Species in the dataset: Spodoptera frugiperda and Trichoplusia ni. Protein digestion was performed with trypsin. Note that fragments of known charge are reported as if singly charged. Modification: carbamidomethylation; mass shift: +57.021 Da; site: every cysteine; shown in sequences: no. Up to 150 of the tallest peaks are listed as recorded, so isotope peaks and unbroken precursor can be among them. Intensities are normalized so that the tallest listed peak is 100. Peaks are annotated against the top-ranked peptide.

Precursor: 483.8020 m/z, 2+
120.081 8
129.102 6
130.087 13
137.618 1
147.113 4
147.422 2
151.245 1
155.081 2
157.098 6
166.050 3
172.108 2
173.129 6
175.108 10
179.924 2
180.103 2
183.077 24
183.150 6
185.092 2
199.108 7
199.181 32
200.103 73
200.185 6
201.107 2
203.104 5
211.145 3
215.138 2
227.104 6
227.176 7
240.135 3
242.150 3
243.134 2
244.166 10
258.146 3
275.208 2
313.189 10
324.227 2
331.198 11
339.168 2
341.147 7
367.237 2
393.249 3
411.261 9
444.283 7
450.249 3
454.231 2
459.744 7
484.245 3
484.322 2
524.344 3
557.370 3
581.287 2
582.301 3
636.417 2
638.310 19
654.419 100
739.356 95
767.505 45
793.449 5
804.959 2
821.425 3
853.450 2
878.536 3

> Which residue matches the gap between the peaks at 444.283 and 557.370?
The separation is 113.087, consistent with leucine or isoleucine (L/I) at residue mass 113.084.

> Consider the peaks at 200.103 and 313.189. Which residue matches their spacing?
Gap: 113.086 | Match: leucine or isoleucine (L/I) | Residue mass: 113.084

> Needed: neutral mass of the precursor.
965.589 Da, the result of (m/z minus 1.00728) times 2.

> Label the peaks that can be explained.
147.113 [y1], 244.166 [y2], 331.198 [y3], 444.283 [y4], 557.370 [y5], 654.419 [y6], 767.505 [y7], 200.103 [b2], 313.189 [b3], 129.102 [y1-H2O], 130.087 [y1-NH3], 878.536 [y8-NH3], 183.077 [b2-NH3], 172.108 [a2], 157.098 [internal SP-CO], 183.150 [internal LP-CO], 185.092 [internal SP], 199.181 [internal IL-CO], 211.145 [internal LP], 227.176 [internal IL], 242.150 [internal QL], 324.227 [internal LPI], 411.261 [internal PILS], 200.185 [internal IL-CO M+1], 201.107 [b2 M+1]

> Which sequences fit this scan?
AQLPILSPK (99%)

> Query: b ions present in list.
b2 and b3.